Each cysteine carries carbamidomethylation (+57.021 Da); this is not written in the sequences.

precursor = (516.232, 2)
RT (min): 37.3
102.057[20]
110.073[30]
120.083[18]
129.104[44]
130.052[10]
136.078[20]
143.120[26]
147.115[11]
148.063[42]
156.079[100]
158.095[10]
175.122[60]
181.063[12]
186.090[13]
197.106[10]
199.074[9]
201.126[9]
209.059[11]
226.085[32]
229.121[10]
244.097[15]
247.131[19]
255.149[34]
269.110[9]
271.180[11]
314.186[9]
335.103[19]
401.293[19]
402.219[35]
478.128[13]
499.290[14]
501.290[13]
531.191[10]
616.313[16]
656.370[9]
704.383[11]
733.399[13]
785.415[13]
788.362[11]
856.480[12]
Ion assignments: 156.079 y1 +H; 255.149 y2 +V; 402.219 y3 +F; 501.290 y4 +V; 616.313 y5 +D; 788.362 y7 +GD; 244.097 b2 +EN; 226.085 b2-18; 102.057 a1; 110.073 imm H; 120.083 imm F
Best match: ENGDDVFVH
Conf.: confident
Modified residues: none
Molecular formula: C44H62N12O17
Neutral mass: 1030.449 Da

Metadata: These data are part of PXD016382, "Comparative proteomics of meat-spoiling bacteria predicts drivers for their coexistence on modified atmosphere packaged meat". Recorded for this sample: material: bacterial cells; medium: meat simulation medium; time: exponential growth phase. Proteolytic enzyme: trypsin. These are HCD spectra acquired on Q Exactive HF-X.